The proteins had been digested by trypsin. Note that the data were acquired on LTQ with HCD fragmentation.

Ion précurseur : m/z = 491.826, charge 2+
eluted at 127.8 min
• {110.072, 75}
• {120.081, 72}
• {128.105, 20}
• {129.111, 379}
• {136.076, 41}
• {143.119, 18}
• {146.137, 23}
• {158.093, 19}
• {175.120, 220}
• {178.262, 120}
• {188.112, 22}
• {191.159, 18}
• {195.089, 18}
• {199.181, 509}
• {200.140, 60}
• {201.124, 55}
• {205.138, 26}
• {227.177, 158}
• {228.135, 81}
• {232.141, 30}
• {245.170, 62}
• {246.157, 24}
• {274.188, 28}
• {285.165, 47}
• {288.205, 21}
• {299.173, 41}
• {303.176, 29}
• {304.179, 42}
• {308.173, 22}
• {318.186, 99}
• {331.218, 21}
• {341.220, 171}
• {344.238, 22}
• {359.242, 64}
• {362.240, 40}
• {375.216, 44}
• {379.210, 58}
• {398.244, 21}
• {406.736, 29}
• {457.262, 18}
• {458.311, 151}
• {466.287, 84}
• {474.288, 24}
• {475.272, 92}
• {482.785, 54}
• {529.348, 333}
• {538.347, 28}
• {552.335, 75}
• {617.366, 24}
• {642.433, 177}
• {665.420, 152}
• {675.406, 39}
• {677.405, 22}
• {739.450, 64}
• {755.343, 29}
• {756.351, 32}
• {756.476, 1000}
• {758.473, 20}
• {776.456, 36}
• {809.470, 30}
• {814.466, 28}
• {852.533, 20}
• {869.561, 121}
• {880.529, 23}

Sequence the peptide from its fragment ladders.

For the precursor at m/z 491.826 in charge state 2+, the neutral mass is 981.637 Da.

y ions, from the C-terminus, starting at water plus a proton (19.018):
y1 175.120: +156.102 = R
y2 246.157: +71.037 = A
y3 359.242: +113.085 = L/I
y4 458.311: +99.069 = V
y5 529.348: +71.037 = A
y6 642.433: +113.085 = L/I
y7 756.476: +114.043 = N
y8 869.561: +113.085 = L/I
The last y ion falls 113.08 short of MH+, which corresponds to L/I

Stepping through the b ions from the N-terminus, beginning from a proton (1.007):
b2 227.177: +226.170 = perhaps L/I + L/I
b3 341.220: +114.043 = N

So the match is IINLAVLAR, and its mass works out to 981.634 Da. The steps do not tell L from I, so the letters chosen there are not shown by the ladders.

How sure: near certain
Fragment ions:
m/z 175.120: y1
m/z 246.157: y2
m/z 359.242: y3
m/z 458.311: y4
m/z 529.348: y5
m/z 642.433: y6
m/z 756.476: y7
m/z 869.561: y8
m/z 227.177: b2
m/z 341.220: b3
m/z 158.093: y1-NH3
m/z 739.450: y7-NH3
m/z 852.533: y8-NH3
m/z 199.181: a2
m/z 200.140: internal IN-CO
m/z 228.135: internal IN
m/z 299.173: internal NLA
m/z 398.244: internal NLAV